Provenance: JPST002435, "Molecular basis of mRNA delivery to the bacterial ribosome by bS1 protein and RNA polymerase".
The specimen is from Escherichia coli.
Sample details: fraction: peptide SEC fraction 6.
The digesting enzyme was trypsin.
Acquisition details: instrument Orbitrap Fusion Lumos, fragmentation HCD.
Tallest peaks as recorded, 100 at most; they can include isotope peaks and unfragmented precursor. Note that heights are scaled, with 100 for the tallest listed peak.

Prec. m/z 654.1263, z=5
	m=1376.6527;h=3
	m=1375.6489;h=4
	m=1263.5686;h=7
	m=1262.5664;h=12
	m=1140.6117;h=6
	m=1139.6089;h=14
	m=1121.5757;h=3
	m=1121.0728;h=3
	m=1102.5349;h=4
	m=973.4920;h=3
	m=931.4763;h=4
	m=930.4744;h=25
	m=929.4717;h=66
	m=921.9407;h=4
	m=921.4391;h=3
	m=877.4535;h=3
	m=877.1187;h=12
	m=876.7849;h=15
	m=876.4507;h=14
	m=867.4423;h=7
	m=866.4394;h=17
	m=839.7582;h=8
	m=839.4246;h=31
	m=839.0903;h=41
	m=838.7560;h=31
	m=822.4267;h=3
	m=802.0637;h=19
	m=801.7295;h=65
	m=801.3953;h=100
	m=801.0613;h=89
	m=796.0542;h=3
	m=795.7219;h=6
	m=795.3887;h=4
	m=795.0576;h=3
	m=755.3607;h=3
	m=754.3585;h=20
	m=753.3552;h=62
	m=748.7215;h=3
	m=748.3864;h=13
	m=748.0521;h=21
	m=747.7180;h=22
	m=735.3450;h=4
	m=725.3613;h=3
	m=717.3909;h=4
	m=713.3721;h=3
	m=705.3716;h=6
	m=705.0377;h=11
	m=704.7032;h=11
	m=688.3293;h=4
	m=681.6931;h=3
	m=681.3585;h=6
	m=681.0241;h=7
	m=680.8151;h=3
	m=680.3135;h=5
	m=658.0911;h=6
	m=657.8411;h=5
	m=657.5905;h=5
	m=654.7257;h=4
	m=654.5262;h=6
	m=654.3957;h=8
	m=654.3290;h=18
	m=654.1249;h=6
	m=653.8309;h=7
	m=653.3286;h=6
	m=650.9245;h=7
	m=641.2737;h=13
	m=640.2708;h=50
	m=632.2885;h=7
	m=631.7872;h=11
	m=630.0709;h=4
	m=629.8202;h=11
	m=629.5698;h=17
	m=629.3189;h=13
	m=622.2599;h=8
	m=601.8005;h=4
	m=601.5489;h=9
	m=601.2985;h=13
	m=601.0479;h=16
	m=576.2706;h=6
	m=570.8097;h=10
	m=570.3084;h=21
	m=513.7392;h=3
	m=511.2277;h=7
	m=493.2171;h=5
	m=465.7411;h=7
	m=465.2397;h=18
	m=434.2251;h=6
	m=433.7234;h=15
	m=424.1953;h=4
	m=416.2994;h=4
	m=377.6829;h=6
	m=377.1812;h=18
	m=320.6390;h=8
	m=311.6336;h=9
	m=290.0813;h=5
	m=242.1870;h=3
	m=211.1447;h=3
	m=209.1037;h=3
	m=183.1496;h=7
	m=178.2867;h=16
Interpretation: HATNSELLC(cam)EAFLHAFTGQPLPDDADLRK
ID confidence: very high, 99%
Modified residues: carbamidomethylation on C9; Formula: C143H220N40O46S; Calculated monoisotopic mass: 3265.5826 Da; Mass error: +3.8 ppm; Explained intensity: 82%; Cleavages seen: 15 of 28; Protein match: Met repressor (metJ, P0A8U8); Location: 51-79; Protein's organism: Escherichia coli; Precursor neutral mass: 3265.595 Da
Ion assignments: 183.15 (int PL-CO) | 209.10 (b2) | 211.14 (int PL) | 290.08 (int C(cam)E) | 311.63 (b6-H2O++) | 320.64 (b6++) | 377.18 (b7++) | 377.68 (b7++ iso1) | 416.30 (y3) | 424.20 (b4) | 433.72 (b8++) | 434.23 (b8++ iso1) | 465.24 (y8++) | 465.74 (y8++ iso1) | 493.22 (b5-H2O) | 511.23 (b5) | 513.74 (b9++) | 570.31 (y10++) | 570.81 (y10++ iso1) | 622.26 (b6-H2O) | 640.27 (b6) | 641.27 (b6 iso1) | 654.12 (p^5) | 654.33 (p^5 iso1) | 654.53 (p^5 iso2) | 654.73 (p^5 iso3) | 681.02 (y18+++) | 681.36 (y18+++ iso1) | 681.69 (y18+++ iso2) | 704.70 (y19+++) | 705.04 (y19+++ iso1) | 705.37 (y19+++ iso2) | 713.37 (y13++) | 717.39 (y6) | 725.36 (a7) | 735.35 (b7-H2O) | 747.72 (y20+++) | 748.05 (y20+++ iso1) | 748.39 (y20+++ iso2) | 748.72 (y20+++ iso3) | 753.36 (b7) | 754.36 (b7 iso1) | 755.36 (b7 iso2) | 801.06 (y21+++) | 801.40 (y21+++ iso1) | 801.73 (y21+++ iso2) | 802.06 (y21+++ iso3) | 822.43 (y15++) | 838.76 (y22+++) | 839.09 (y22+++ iso1) | 839.42 (y22+++ iso2) | 839.76 (y22+++ iso3) | 866.44 (b8) | 867.44 (b8 iso1) | 876.45 (y23+++) | 876.78 (y23+++ iso1) | 877.12 (y23+++ iso2) | 877.45 (y23+++ iso3) | 921.44 (b16++) | 921.94 (b16++ iso1) | 929.47 (y8) | 930.47 (y8 iso1) | 931.48 (y8 iso2) | 1121.07 (y20++) | 1121.58 (y20++ iso1) | 1139.61 (y10) | 1140.61 (y10 iso1)